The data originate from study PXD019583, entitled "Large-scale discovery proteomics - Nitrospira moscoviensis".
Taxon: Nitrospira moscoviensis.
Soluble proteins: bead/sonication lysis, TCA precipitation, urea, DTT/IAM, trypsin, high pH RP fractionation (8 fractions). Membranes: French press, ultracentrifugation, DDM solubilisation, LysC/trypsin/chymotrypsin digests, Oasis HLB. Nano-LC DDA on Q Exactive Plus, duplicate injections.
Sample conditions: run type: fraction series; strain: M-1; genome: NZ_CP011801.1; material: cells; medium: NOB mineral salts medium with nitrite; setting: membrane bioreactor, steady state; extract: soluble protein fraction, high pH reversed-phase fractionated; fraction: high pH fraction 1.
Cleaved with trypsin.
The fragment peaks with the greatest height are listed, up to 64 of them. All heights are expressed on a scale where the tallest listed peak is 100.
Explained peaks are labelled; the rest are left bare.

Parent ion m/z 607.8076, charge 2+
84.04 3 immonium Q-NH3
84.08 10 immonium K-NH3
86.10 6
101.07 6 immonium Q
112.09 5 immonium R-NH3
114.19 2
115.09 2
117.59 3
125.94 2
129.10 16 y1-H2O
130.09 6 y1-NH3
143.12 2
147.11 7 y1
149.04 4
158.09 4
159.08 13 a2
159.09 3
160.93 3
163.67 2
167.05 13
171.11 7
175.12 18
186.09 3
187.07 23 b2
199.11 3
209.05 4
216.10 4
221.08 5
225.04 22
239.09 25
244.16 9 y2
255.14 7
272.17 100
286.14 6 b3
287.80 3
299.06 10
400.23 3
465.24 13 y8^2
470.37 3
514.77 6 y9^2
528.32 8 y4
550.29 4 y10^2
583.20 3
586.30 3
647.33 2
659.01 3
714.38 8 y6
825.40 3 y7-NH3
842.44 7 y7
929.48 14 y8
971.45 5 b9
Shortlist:
* DAVSQADRQPK, 99%
Mods: none
Bonds covered: 8 of 10
From protein: Peptidase C14 caspase domain-containing protein (NITMOv2_3180, A0A0K2GFF4)
Protein's organism: Nitrospira moscoviensis
Residues whose order the peaks leave open: A6-D7, R8-Q9